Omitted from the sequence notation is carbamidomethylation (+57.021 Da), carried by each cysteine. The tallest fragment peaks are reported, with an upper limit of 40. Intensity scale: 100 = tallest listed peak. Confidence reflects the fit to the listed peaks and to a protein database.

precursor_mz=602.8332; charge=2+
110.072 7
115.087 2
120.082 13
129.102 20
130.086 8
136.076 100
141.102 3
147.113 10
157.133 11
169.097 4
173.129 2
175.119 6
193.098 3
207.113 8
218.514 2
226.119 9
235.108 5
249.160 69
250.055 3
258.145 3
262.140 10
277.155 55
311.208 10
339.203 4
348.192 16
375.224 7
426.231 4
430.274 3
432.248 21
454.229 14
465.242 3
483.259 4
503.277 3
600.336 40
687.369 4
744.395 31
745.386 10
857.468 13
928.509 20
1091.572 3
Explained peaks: 147.113 -> y1 +K | 262.140 -> y2 +D | 375.224 -> y3 +L | 432.248 -> y4 +G | 503.277 -> y5 +A | 600.336 -> y6 +P | 687.369 -> y7 +S | 744.395 -> y8 +G | 857.468 -> y9 +I | 928.509 -> y10 +A | 1091.572 -> y11 +Y | 277.155 -> b2 +IY | 348.192 -> b3 +A | 129.102 -> y1-H2O | 130.086 -> y1-NH3 | 249.160 -> a2 | 141.102 -> internal PA-CO | 169.097 -> internal PA | 207.113 -> internal YA-CO | 226.119 -> internal PAG | 235.108 -> internal YA | 258.145 -> internal IGS | 339.203 -> internal PAGL | 454.229 -> internal PAGLD | 136.076 -> immonium Y
Best match: IYAIGSPAGLDK
How sure: 0.99
Bond coverage: 11 of 11; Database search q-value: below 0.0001; From protein: Serine protease (FUT82_03825, A0A0B7GV00); Neutral mass: 1203.652 Da; Residues the ladder does not order: none

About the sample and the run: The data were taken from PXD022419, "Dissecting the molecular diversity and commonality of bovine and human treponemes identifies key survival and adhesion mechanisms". Recorded for this sample: material: cell pellet. Digestion enzyme: trypsin. The spectra were recorded on Q Exactive.